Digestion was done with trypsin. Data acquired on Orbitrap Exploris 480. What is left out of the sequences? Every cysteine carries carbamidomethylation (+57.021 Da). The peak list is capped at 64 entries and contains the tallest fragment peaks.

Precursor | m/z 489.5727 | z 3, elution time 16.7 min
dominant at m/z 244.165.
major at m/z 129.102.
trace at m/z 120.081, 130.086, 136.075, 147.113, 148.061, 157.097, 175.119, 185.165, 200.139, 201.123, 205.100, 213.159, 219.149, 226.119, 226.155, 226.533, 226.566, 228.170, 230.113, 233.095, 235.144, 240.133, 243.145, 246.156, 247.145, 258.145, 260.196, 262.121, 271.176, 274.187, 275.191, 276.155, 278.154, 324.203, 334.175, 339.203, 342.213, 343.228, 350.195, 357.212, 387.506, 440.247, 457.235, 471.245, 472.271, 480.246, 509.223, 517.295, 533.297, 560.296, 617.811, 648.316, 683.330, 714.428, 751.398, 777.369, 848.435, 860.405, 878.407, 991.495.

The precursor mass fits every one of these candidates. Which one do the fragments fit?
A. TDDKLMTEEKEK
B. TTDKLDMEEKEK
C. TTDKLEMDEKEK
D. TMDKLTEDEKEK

(D)

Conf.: 0.99
Labelled peaks: 129.102 [y1-H2O], 130.086 [y1-NH3], 147.113 [y1], 205.100 [a2], 233.095 [b2], 258.145 [y2-H2O], 276.155 [y2], 533.297 [y4], 560.296 [y9 2+], 617.811 [y10 2+], 648.316 [y5], 683.330 [y11 2+], 777.369 [y6], 860.405 [y7-H2O], 878.407 [y7], 991.495 [y8]